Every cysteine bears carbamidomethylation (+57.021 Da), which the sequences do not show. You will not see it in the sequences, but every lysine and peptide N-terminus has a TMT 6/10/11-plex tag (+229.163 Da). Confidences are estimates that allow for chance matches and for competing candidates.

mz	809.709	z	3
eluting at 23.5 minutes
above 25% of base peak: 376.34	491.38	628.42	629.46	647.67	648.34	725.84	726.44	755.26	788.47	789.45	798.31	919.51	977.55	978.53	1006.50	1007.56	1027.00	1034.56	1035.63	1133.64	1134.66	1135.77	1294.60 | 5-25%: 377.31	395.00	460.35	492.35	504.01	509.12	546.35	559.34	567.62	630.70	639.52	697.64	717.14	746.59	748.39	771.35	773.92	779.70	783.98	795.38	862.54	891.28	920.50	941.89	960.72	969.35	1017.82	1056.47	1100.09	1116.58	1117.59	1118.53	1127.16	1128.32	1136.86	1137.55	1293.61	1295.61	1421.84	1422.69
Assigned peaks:
| m/z | ion |
|---|---|
| 376.34 | y1 +K |
| 491.38 | y2 +D |
| 628.42 | y3 +H |
| 788.47 | y4 +C |
| 395.00 | y4²⁺ |
| 919.51 | y5 +M |
| 460.35 | y5²⁺ |
| 1006.50 | y6 +S |
| 504.01 | y6²⁺ |
| 1134.66 | y7 +Q |
| 1294.60 | y8 +C |
| 697.64 | y9²⁺ +V |
| 725.84 | y10²⁺ +G |
| 941.89 | y14²⁺ |
| 546.35 | b3 +STQ |
| 748.39 | b5 +TT |
| 862.54 | b6 +N |
| 977.55 | b7 +D |
| 1034.56 | b8 +G |
| 1133.64 | b9 +V |
| 567.62 | b9²⁺ |
| 1293.61 | b10 +C |
| 1421.84 | b11 +Q |
| 755.26 | b12²⁺ +S |
| 969.35 | b15²⁺ +MCH |
| 1117.59 | y7-NH3 |
| 647.67 | b10²⁺ or y8²⁺ |
| 1116.58 | y7-H2O or b9-NH3 |
| 377.31 | y1 isotope |
| 492.35 | y2 isotope |
| 920.50 | y5 isotope |
| 978.53 | b7 isotope |
| 1007.56 | y6 isotope |
| 1118.53 | y7-NH3 isotope |
| 1135.77 | y7 isotope |
| 1295.61 | y8 isotope |
Likeliest peptide: STQTTNDGVCQSMCHDK
ID confidence: 99%
Close rivals: none in contention
Formula: C90[13C]8H161N27[15N]2O36S3
Calculated mass: 2426.1030 Da
Explained intensity: 65%
Bond coverage: 13 of 16
Taxon: Homo sapiens
Observed mass: 2426.105 Da
Residues whose order the peaks leave open: S1-Q3

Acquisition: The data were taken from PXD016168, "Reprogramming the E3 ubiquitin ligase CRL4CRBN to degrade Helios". The sample originates from Homo sapiens. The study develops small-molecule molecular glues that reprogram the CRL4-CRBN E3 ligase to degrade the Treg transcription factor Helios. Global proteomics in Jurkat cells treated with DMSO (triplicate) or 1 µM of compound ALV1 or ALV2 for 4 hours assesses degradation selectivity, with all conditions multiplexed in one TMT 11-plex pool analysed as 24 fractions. Recorded for this sample: run type: fraction series; strain: Jurkat; material: cells; health: T-cell acute lymphoblastic leukemia cell line; time: 4 hours; tmt channels: vehicle (DMSO) x3, ALV1 1 µM, ALV2 1 µM; fraction: 24. The peptides come from proteins digested with trypsin. For these measurements the instrument was Orbitrap Fusion Lumos and fragmentation was done by CID. Fragments were measured at unit resolution, so match them within 0.5 m/z.